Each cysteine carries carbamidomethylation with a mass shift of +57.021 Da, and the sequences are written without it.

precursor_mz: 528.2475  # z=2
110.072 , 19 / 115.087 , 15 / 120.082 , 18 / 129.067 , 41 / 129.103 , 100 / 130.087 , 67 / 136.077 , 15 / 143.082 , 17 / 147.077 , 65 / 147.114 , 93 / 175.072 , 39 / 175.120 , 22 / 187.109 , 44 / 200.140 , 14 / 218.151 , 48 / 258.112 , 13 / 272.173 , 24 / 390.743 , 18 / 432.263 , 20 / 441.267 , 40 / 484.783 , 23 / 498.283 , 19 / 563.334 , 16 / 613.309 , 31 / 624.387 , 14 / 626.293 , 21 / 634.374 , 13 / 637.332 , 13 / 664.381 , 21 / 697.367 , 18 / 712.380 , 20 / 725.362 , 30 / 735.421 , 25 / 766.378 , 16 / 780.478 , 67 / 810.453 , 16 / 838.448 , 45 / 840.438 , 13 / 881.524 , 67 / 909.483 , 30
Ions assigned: 147.114: y1 +K, 637.332: y6, 766.378: y7 +E, 143.082: b2 +AA, 129.103: y1-H2O, 130.087: y1-NH3, 115.087: a2, 120.082: imm(F)
Putative peptide: AAM(+15.99)EATGFNK
How sure: 0.90
Elemental formula: C44H70N12O16S
Error: +4.8 ppm
Backbone bonds with an ion: 4 of 9
Organism: Bombyx mori

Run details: Material from Bombyx mori was analysed. Conditions of this sample: material: whole animal; time: egg, freshly laid (white); stage: egg. Proteins were digested with trypsin. Fragmentation was carried out by HCD, with Orbitrap Exploris 480 as the instrument.